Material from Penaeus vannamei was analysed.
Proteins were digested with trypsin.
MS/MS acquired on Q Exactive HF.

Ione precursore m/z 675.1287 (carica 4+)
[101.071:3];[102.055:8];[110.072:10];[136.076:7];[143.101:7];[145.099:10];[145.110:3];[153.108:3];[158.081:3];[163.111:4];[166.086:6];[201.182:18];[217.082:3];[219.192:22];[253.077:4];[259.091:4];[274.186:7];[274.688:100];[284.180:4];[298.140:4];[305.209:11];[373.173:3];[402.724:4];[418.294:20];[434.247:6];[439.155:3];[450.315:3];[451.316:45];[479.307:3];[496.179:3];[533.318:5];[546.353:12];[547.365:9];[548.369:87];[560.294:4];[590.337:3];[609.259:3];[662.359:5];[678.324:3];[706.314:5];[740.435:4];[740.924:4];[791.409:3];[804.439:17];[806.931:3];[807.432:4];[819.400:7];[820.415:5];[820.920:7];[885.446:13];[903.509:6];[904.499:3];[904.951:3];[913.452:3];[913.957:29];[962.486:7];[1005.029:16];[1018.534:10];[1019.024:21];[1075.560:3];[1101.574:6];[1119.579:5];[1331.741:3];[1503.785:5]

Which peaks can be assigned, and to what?
y1 451.32 | y2 548.37 | y2 2+ 274.69 | y11 2+ 740.44 | b1 418.29 | b2 546.35 | b4 804.44 | b5 903.51 | b6 1018.53 | b7 1119.58 | b9 1331.74 | b11 1503.79 | b12 2+ 820.92 | b13 2+ 885.45 | b14 2+ 913.96 | b15 2+ 962.49 | b16 2+ 1019.02 | b17 2+ 1075.56 | b7-H2O 1101.57 | b14-H2O 2+ 904.95 | internal-DT 217.08 | internal-EE 259.09 | internal-GDHE 439.16 | immonium Q 101.07 | immonium E 102.06 | immonium H 110.07

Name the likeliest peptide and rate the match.
[iTRAQ8plex]-LQEEVDTVLGDHEGPLLPK[iTRAQ8plex]
Confidence: secure

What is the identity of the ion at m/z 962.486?
At m/z 962.486: b15 2+, corresponding to the first 15 residues (LQEEVDTVLGDHEGP), charge 2+.

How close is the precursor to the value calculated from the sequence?
The error is +0.4 ppm, given a calculated m/z of 675.1284.

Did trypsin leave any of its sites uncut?
No.